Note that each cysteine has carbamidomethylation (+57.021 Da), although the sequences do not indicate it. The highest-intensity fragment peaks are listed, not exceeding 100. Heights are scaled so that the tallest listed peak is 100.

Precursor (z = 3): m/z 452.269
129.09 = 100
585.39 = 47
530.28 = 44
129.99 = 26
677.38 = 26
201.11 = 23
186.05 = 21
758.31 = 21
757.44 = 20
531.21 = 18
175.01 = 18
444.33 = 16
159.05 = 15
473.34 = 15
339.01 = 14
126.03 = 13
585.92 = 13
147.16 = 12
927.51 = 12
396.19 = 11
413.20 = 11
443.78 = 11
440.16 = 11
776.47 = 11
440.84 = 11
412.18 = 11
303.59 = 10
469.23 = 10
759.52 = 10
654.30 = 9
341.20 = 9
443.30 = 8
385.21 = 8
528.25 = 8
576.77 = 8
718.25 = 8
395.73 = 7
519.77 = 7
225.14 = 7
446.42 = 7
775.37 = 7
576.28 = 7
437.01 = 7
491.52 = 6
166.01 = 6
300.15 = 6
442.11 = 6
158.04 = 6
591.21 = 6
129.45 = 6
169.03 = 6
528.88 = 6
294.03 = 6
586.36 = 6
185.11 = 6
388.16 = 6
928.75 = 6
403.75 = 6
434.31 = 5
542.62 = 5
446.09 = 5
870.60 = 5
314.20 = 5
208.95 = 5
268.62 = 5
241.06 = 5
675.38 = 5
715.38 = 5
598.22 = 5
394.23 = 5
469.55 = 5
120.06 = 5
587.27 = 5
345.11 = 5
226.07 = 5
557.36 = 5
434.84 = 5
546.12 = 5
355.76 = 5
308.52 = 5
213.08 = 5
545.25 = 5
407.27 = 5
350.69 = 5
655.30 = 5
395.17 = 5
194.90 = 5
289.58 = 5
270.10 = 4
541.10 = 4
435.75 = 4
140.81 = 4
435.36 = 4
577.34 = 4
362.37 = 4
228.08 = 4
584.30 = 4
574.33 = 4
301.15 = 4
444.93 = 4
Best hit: QGAIAHVLPALHK (0.40); alternatively something else (0.60)
Neutral mass: 1353.785 Da
Annotation: [(129.09, "y1-H2O"), (585.39, "y11++"), (677.38, "b7"), (186.05, "b2"), (444.33, "b9++"), (147.16, "y1"), (396.19, "b8++"), (413.20, "a5"), (158.04, "a2")]

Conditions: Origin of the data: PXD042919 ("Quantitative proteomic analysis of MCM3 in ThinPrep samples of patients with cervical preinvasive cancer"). Derived from Homo sapiens. Conditions of this sample: material: cervical cytology cells (ThinPrep liquid-based sample); method: Orbitrap Fusion, DDA. The sample was digested using trypsin. The fragment scans are low resolution (about ±0.5 m/z).